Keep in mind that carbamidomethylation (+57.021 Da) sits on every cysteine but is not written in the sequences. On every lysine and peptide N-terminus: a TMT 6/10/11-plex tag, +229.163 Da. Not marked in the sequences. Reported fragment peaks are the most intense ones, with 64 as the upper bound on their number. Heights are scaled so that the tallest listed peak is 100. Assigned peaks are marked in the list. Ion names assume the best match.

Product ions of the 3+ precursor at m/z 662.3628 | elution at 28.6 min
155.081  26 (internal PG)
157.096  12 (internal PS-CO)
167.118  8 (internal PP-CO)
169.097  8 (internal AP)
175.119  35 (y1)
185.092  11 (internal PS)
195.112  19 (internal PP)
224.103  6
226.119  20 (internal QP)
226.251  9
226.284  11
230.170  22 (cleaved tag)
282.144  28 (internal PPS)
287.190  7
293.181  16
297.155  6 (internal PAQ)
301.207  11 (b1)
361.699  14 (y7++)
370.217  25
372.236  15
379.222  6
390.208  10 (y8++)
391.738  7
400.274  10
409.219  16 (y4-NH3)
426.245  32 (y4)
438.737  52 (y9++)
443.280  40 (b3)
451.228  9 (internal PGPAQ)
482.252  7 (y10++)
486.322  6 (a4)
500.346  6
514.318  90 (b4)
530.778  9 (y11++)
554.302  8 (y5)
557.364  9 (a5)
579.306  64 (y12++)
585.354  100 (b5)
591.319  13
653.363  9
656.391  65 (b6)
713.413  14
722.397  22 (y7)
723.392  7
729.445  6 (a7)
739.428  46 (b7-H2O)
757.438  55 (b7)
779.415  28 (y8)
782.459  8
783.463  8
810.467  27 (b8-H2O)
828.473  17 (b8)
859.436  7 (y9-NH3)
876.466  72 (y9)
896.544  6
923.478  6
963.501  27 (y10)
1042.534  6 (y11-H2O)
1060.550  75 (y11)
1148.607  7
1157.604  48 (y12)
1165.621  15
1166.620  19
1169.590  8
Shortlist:
1) AAAAAATAPPSPGPAQPGPR (confidence 0.99)
Elemental formula: C84[13C]4H142N25[15N]O26; Precursor mass error: -1.4 ppm; Organism: Homo sapiens

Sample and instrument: Species sampled: Homo sapiens. Digestion enzyme: trypsin. Instrument: Orbitrap Fusion, HCD.